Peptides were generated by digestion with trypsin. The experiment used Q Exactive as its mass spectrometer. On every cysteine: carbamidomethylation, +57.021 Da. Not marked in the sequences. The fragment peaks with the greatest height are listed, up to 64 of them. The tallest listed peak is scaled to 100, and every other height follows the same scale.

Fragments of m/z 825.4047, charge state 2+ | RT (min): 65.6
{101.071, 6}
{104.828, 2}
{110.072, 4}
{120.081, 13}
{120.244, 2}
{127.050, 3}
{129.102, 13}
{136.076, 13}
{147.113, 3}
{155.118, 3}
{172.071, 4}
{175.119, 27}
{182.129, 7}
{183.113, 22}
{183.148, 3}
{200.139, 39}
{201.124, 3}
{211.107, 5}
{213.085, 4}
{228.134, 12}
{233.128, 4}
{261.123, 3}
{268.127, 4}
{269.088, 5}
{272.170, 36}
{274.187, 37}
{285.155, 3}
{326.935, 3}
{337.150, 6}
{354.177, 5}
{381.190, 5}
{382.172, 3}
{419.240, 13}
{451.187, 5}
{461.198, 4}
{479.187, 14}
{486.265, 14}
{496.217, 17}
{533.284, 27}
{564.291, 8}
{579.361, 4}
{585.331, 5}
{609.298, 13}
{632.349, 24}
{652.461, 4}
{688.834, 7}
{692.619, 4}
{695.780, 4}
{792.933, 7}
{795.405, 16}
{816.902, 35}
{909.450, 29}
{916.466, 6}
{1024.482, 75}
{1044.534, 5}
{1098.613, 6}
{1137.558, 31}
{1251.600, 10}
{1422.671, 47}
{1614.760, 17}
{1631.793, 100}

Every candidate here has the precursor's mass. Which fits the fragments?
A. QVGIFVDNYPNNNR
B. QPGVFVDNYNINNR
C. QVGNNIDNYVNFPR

C. The matched b and y ions number 4 for A, 1 for B and 13 for C.

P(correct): 0.99
Interpreted peaks:
mz,ion
175.119,y1
272.170,y2
419.240,y3
533.284,y4
632.349,y5
795.405,y6
909.450,y7
1024.482,y8
1137.558,y9
1251.600,y10
1422.671,y12
228.134,b2
285.155,b3
211.107,b2-NH3
268.127,b3-NH3
381.190,b4-H2O
382.172,b4-NH3
496.217,b5-NH3
609.298,b6-NH3
101.071,a1
200.139,a2
816.902,p-NH3^2+
172.071,int. GN
120.081,imm. F
136.076,imm. Y